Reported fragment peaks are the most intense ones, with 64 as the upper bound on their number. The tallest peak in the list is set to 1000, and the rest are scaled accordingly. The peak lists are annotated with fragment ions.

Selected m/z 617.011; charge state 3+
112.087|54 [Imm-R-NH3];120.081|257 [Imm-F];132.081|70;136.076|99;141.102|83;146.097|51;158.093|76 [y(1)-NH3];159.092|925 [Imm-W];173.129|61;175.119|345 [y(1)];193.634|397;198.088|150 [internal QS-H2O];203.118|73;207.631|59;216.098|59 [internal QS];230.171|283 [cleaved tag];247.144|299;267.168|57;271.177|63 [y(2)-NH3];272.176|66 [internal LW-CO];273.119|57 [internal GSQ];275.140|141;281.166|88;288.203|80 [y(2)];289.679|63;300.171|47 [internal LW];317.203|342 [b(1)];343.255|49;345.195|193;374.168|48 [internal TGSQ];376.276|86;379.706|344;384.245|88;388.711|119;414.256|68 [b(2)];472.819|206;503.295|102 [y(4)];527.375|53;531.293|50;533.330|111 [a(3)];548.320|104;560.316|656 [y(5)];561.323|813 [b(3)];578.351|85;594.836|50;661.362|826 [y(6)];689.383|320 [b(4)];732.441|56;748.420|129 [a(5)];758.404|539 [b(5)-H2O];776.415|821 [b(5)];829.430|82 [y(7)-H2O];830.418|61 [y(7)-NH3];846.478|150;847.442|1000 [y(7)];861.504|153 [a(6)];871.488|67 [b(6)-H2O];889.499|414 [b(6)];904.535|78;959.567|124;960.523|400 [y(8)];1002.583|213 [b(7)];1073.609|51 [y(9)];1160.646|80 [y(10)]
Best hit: [+229.1629]-SPFQSLLWTGSQLR - very high, 99%
Modifications: a TMT 6/10/11-plex tag on the N-terminus | Formula: C82[13C]4H134N21[15N]O23 | Monoisotopic mass: 1848.0097 Da | Intensity explained: 74% | Bond coverage: 12 of 13 | Protein: Methylthioribose-1-phosphate isomerase (mtnA, Q31LP7) | Residues the ladder does not order: S11-Q12

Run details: The sample material stems from Synechococcus elongatus PCC 7942 = FACHB-805. Conditions of this sample: strain: PCC 7942; time: dusk; extract: insoluble pellet fraction. Proteins were digested with trypsin. Spectra were recorded on Orbitrap Fusion Lumos using HCD fragmentation.